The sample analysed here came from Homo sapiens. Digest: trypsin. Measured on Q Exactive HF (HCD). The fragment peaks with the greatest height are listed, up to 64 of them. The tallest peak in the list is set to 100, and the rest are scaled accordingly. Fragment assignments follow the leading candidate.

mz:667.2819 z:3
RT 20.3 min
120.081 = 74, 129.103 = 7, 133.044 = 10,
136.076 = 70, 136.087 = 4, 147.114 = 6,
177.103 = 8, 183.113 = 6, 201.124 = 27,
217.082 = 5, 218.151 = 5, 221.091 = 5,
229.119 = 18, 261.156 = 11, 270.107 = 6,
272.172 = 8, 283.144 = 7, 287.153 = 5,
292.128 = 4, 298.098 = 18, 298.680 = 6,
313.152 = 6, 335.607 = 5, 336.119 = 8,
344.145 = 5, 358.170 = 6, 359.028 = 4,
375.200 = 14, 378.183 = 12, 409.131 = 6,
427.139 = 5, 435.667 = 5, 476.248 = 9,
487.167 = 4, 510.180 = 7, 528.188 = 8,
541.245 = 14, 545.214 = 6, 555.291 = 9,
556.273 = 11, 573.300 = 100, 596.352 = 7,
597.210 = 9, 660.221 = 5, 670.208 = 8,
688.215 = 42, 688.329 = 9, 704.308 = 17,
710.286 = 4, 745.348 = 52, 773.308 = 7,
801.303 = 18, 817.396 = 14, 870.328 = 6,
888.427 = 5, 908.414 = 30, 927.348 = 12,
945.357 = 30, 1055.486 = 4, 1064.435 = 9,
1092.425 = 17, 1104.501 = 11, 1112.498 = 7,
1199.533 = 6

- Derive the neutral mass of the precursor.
  Neutral mass = 3 × (m/z − 1.00728) = 1998.824 Da.

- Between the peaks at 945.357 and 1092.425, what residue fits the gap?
  Delta = 147.068; match: phenylalanine (F) (residue mass 147.068).

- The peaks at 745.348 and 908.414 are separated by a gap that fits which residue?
  Measured gap 163.066 versus residue mass 163.063: a match to tyrosine (Y).

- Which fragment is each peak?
  147.114 -> y1 +K; 261.156 -> y3 +GG; 375.200 -> y4 +N; 476.248 -> y5 +T; 573.300 -> y6 +P; 287.153 -> y6++; 688.329 -> y7 +D; 745.348 -> y8 +G; 908.414 -> y9 +Y; 1055.486 -> y10 +F; 1112.498 -> y11 +G; 1199.533 -> y12 +S; 298.098 -> b2 +HC[Carbamidomethyl]; 427.139 -> b3 +E; 528.188 -> b4 +T; 688.215 -> b5 +C[Carbamidomethyl]; 801.303 -> b6 +I; 945.357 -> b8 +SG; 1092.425 -> b9 +F; 129.103 -> y1-H2O; 358.170 -> y4-NH3; 555.291 -> y6-H2O; 556.273 -> y6-NH3; 409.131 -> b3-H2O; 510.180 -> b4-H2O; 670.208 -> b5-H2O; 335.607 -> b5-H2O++; 435.667 -> b7-H2O++; 660.221 -> a5; 773.308 -> a6; 1064.435 -> a9; 183.113 -> int IS-H2O; 201.124 -> int IS; 221.091 -> int YG; 270.107 -> int GDP; 292.128 -> int SGF; 313.152 -> int PTN; 336.119 -> int YGD; 120.081 -> F immonium; 133.044 -> C(cam) immonium; 136.076 -> Y immonium

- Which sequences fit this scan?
  HC[Carbamidomethyl]ETC[Carbamidomethyl]ISGFYGDPTNGGK
Confidence: almost certain, 99%

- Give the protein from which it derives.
  Attractin (ATRN, O75882), residues 1088 to 1105.

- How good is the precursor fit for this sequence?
  By calculation the m/z is 667.2806, which means an error of +1.9 ppm.

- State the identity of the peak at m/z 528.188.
  Peak m/z 528.188 -> b4: the first 4 residues (HCET), charge 1+.